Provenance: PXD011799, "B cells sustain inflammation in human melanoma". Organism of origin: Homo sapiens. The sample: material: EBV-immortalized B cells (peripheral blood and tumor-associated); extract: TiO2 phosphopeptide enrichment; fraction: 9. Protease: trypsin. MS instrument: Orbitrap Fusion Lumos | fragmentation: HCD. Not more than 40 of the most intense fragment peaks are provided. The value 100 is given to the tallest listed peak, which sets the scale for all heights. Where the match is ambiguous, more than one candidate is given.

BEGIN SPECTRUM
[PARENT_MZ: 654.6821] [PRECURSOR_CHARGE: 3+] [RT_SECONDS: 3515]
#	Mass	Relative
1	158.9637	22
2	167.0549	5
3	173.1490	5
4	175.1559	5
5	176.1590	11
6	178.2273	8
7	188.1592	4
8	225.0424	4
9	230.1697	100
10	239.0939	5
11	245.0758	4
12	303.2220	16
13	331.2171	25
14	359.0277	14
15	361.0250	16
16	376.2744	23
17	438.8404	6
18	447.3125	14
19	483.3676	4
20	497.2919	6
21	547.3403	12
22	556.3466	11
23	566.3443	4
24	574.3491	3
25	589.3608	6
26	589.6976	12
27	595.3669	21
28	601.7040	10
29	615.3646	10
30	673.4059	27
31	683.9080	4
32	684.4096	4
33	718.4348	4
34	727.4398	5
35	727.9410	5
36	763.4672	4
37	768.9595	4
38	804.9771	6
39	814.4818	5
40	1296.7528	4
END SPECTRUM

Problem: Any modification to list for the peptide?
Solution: Yes. To report: a TMT 6/10/11-plex tag on the N-terminus, phosphorylation on S3, a TMT 6/10/11-plex tag on K6, phosphorylation on S7 and a TMT 6/10/11-plex tag on K11.

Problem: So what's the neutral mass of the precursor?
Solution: (m/z − 1.00728) × 3 = 1961.024 Da.

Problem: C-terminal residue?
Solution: K (lysine).

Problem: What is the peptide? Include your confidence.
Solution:
  [+229.1629]-TPS[+79.9663]VAK[+229.1629]S[+79.9663]PEAK[+229.1629] 0.85
  [+229.1629]-T[+79.9663]PSVAK[+229.1629]S[+79.9663]PEAK[+229.1629] 0.15

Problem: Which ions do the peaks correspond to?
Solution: 376.2744 [y1]; 447.3125 [y2]; 673.4059 [y4]; 331.2171 [b1]; 497.2919 [b3-H3PO4]; 303.2220 [a1]; 230.1697 [whole tag]

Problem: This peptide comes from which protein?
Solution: Ena/VASP-like protein (EVL, Q9UI08), residues 343 to 353.